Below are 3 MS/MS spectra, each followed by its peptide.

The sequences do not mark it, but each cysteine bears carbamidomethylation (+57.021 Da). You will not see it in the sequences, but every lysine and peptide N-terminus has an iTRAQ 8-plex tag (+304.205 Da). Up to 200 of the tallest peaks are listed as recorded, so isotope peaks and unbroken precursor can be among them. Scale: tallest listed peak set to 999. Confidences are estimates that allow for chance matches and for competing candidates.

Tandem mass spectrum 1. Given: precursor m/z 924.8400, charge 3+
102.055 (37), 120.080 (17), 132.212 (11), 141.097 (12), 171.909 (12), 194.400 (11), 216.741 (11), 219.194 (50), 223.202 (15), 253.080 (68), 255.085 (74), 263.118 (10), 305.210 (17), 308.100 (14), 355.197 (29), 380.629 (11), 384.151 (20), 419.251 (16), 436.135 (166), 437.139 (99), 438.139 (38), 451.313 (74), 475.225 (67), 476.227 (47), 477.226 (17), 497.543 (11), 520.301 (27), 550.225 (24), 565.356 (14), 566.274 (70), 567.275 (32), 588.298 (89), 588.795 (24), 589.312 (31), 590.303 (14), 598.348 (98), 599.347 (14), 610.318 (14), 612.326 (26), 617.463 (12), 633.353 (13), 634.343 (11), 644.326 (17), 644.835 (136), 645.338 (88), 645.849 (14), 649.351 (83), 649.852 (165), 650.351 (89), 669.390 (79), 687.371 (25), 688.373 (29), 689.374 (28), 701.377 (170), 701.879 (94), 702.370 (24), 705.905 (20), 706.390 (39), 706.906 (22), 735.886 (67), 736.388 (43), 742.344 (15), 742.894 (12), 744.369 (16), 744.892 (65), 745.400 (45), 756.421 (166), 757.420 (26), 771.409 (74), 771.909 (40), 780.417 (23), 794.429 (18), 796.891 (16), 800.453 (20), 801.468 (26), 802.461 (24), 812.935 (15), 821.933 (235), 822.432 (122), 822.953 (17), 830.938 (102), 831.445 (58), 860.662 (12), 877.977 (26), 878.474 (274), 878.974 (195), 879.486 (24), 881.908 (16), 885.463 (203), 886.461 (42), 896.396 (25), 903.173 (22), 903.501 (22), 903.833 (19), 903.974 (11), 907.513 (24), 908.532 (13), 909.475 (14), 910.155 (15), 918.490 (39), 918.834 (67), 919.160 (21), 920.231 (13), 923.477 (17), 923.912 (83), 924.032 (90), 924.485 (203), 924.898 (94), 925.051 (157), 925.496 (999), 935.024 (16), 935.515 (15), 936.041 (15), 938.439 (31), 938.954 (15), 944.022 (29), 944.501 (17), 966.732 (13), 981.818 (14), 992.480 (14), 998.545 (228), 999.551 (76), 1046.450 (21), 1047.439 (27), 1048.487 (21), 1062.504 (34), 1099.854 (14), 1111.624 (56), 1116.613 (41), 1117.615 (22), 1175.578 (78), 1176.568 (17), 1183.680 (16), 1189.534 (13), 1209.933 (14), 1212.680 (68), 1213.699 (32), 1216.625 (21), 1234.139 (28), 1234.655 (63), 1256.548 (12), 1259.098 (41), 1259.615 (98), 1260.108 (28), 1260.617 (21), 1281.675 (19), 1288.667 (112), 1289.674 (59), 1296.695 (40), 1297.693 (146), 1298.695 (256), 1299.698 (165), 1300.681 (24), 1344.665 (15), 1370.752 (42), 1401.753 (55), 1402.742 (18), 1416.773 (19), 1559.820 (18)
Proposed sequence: NTPSQDDLLLSATILESAM[Oxidation]K picked at isotope +1 99%
Mods: oxidation on M19 | Intensity explained: 20% | Source protein: Uncharacterized protein (PHATRDRAFT_47883, B7G586) | Location: 576-595 | Measured neutral mass: 2771.498 Da (M+1 peak)
Interpreted peaks: 451.313 y1, 598.348 y2, 669.390 y3, 756.421 y4, 885.463 y5, 998.545 y6, 1111.624 y7, 1212.680 y8, 1370.752 y10, 419.251 b1, 520.301 b2, 1062.504 b7, 1175.578 b8, 1288.667 b9, 1401.753 b10, 1559.820 b12, 633.353 y9-H2O^2, 903.173 p-CH4SO^3, 918.490 p-H2O^3, 102.055 imm. E, 305.210 cleaved tag, 599.347 y2 M+1, 757.420 y4 M+1, 886.461 y5 M+1, 903.501 p-CH4SO^3 M+1, 903.833 p-CH4SO^3 M+2, 999.551 y6 M+1, 1289.674 b9 M+1

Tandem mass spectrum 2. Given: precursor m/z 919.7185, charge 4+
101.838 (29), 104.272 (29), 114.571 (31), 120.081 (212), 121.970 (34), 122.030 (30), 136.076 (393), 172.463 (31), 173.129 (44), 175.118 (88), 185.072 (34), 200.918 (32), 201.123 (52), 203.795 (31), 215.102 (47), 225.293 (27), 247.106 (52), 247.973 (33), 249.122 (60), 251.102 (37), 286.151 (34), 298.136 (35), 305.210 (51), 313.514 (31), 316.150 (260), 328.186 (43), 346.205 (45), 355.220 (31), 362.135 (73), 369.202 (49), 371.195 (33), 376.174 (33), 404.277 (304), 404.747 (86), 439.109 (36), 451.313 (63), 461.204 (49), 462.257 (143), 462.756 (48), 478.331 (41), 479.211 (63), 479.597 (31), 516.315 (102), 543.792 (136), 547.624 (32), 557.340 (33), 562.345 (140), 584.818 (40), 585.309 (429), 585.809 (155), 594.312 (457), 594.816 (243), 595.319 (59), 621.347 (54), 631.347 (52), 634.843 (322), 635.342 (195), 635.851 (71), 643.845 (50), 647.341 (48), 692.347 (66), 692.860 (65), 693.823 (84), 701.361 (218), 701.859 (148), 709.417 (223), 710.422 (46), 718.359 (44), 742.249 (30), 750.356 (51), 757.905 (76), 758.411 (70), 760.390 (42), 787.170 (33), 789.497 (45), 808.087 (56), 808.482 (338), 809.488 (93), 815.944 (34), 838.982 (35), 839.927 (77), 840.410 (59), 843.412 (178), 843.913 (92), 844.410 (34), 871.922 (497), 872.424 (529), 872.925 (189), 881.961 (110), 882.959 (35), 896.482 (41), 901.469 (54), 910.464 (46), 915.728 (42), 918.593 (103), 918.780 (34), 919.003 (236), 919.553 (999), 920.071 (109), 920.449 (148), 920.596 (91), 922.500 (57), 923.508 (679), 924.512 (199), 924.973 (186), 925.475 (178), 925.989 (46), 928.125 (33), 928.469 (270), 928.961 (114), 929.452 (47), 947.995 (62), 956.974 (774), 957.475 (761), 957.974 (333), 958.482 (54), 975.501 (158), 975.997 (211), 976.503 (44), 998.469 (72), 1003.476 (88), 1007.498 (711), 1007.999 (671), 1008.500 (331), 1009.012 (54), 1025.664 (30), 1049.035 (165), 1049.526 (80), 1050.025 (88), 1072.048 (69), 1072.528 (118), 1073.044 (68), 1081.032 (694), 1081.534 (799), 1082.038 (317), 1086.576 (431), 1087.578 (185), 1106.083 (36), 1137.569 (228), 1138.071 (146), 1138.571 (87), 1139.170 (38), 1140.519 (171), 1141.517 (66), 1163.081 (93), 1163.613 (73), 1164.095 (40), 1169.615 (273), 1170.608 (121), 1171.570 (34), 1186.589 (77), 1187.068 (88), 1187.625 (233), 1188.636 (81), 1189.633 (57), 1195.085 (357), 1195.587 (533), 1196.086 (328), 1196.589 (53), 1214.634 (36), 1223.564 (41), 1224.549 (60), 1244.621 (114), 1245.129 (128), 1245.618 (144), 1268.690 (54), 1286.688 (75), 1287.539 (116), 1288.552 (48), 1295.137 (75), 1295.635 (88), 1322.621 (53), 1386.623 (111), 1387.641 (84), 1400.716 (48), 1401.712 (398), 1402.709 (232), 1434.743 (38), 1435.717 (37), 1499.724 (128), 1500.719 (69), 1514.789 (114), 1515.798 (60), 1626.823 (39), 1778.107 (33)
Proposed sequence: VGTFVDYTVDLFTGIGSVIVM[Oxidation]HQDEDVLER picked at isotope +1 99%
Mods: oxidation on M21 | Intensity explained: 68% | Source protein: ATP-grasp domain-containing protein (PHATRDRAFT_37283, B7G2N1) | Location: 957-986 | Measured neutral mass: 3674.845 Da (M+1 peak)
Interpreted peaks: 175.118 y1, 516.315 y4, 631.347 y5, 760.390 y6, 1003.476 y8, 1140.519 y9, 1287.539 y10, 1386.623 y11, 693.823 y11^2, 1499.724 y12, 750.356 y12^2, 843.412 y14^2, 871.922 y15^2, 928.469 y16^2, 956.974 y17^2, 1007.498 y18^2, 1081.032 y19^2, 1137.569 y20^2, 1195.085 y21^2, 1244.621 y22^2, 1295.137 y23^2, 404.277 b1, 562.345 b3, 709.417 b4, 808.482 b5, 923.508 b6, 1086.576 b7, 1187.625 b8, 1286.688 b9, 1401.712 b10, 1514.789 b11, 1400.716 b23^2, 286.151 y2-H2O, 1223.564 y10-CH4SO, 1322.621 y11-CH4SO, 1435.717 y12-CH4SO, 718.359 y12-CH4SO^2, 839.927 y15-CH4SO^2, 924.973 y17-CH4SO^2, 975.501 y18-CH4SO^2, 1049.035 y19-CH4SO^2, 1072.048 y19-H2O^2, 1072.528 y19-NH3^2, 1163.081 y21-CH4SO^2, 1186.589 y21-NH3^2, 1169.615 b8-H2O, 1268.690 b9-H2O, 173.129 int. TV-CO, 201.123 int. TV, 215.102 int. VD, 249.122 int. TF, 316.150 int. TVD, 328.186 int. VDL, 479.211 int. VDYT, 136.076 imm. Y, 305.210 cleaved tag, 710.422 b4 M+1, 809.488 b5 M+1, 843.913 y14^2 M+1, 844.410 y14^2 M+2, 872.424 y15^2 M+1, 872.925 y15^2 M+2, 924.512 b6 M+1, 925.475 y17-CH4SO^2 M+1, 957.475 y17^2 M+1, 957.974 y17^2 M+2, 958.482 y17^2 M+3, 975.997 y18-CH4SO^2 M+1, 976.503 y18-CH4SO^2 M+2, 1007.999 y18^2 M+1, 1008.500 y18^2 M+2, 1081.534 y19^2 M+1, 1082.038 y19^2 M+2, 1087.578 b7 M+1, 1138.071 y20^2 M+1, 1138.571 y20^2 M+2, 1141.517 y9 M+1, 1170.608 b8-H2O M+1, 1188.636 b8 M+1, 1189.633 b8 M+2, 1195.587 y21^2 M+1, 1196.086 y21^2 M+2, 1196.589 y21^2 M+3, 1245.129 y22^2 M+1, 1288.552 y10 M+1, 1295.635 y23^2 M+1, 1402.709 b10 M+1, 1500.719 y12 M+1, 1515.798 b11 M+1

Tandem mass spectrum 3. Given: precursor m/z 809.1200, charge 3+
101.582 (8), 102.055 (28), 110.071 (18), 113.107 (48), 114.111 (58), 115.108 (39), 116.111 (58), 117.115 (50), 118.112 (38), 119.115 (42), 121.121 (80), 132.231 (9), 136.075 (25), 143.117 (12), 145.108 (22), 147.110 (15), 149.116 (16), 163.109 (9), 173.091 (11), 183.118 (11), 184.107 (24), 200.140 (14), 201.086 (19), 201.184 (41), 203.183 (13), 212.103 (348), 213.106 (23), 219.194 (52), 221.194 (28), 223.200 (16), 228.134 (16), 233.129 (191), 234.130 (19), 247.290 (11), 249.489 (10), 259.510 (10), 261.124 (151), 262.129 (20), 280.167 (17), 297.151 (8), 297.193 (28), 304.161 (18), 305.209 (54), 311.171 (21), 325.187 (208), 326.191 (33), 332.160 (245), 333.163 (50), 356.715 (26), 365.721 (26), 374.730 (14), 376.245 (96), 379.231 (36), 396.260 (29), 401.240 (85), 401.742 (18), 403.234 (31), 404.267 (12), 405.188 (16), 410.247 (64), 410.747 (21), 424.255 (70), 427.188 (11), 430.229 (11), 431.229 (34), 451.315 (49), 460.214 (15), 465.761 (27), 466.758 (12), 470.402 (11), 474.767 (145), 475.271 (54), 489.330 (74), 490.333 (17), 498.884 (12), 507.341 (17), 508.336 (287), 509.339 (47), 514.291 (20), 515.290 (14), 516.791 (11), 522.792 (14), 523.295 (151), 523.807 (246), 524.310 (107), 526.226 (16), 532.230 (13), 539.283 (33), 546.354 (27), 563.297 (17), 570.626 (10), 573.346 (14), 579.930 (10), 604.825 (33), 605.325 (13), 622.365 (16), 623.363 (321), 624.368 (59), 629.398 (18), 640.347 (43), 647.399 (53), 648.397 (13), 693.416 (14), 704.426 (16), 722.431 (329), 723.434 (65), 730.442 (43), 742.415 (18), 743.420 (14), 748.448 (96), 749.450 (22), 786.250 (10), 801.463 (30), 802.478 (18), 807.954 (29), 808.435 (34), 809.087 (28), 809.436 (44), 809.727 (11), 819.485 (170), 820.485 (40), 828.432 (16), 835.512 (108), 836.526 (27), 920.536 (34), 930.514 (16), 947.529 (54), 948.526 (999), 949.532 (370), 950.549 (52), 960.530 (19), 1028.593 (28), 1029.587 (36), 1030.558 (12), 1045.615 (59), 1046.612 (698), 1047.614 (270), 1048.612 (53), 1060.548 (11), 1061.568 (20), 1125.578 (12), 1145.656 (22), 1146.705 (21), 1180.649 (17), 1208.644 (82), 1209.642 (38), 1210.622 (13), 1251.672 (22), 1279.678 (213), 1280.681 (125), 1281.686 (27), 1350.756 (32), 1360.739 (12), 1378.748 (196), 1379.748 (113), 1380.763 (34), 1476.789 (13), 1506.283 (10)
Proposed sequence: ALGTTAEPYAVPNIVDGK picked at isotope +1 99%
Mods: only the fixed ones | Intensity explained: 79% | Source protein: Uncharacterized protein (PTTT1_LOCUS2700, A0A8J9X2N5) | Location: 38-55 | Measured neutral mass: 2424.338 Da (M+1 peak)
Interpreted peaks: 451.315 y1, 508.336 y2, 623.363 y3, 722.431 y4, 835.512 y5, 1046.612 y7, 523.807 y7^2, 573.346 y8^2, 376.245 b1, 489.330 b2, 546.354 b3, 647.399 b4, 748.448 b5, 819.485 b6, 948.526 b7, 1208.644 b9, 1279.678 b10, 1378.748 b11, 704.426 y4-H2O, 1028.593 y7-H2O, 1029.587 y7-NH3, 629.398 b4-H2O, 730.442 b5-H2O, 801.463 b6-H2O, 930.514 b7-H2O, 1360.739 b11-H2O, 920.536 a7, 1180.649 a9, 1350.756 a11, 173.091 int. TA, 184.107 int. PN-CO, 200.140 int. NI-CO, 201.086 int. AE, 212.103 int. PN, 228.134 int. NI, 233.129 int. PY-CO, 261.124 int. PY, 311.171 int. VPN, 325.187 int. PNI, 332.160 int. PYA, 424.255 int. VPNI, 431.229 int. PYAV, 539.283 int. PNIVD, 102.055 imm. E, 136.075 imm. Y, 305.209 cleaved tag, 113.107 tag reporter, 114.111 tag reporter, 115.108 tag reporter, 116.111 tag reporter, 117.115 tag reporter, 118.112 tag reporter, 119.115 tag reporter, 121.121 tag reporter, 213.106 int. PN M+1, 234.130 int. PY-CO M+1, 262.129 int. PY M+1, 326.191 int. PNI M+1, 333.163 int. PYA M+1, 490.333 b2 M+1, 509.339 y2 M+1, 524.310 y7^2 M+1, 624.368 y3 M+1, 648.397 b4 M+1, 723.434 y4 M+1, 749.450 b5 M+1, 820.485 b6 M+1, 949.532 b7 M+1, 1047.614 y7 M+1, 1048.612 y7 M+2, 1209.642 b9 M+1, 1280.681 b10 M+1, 1281.686 b10 M+2, 1379.748 b11 M+1, 1380.763 b11 M+2

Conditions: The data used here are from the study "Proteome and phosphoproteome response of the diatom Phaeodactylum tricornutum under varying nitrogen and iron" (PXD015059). Organism of origin: Phaeodactylum tricornutum. The diatom Phaeodactylum tricornutum was grown under varying iron levels over a diel cycle, or under short-term nitrogen changes with different nitrogen sources. The proteome and phosphoproteome were profiled with iTRAQ labelling to find phosphorylation changes tied to nutrient status. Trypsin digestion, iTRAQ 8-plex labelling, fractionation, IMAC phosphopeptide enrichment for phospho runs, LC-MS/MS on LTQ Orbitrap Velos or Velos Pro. The sample: material: cells. Proteolysis: trypsin. Which instrument? LTQ Orbitrap Velos.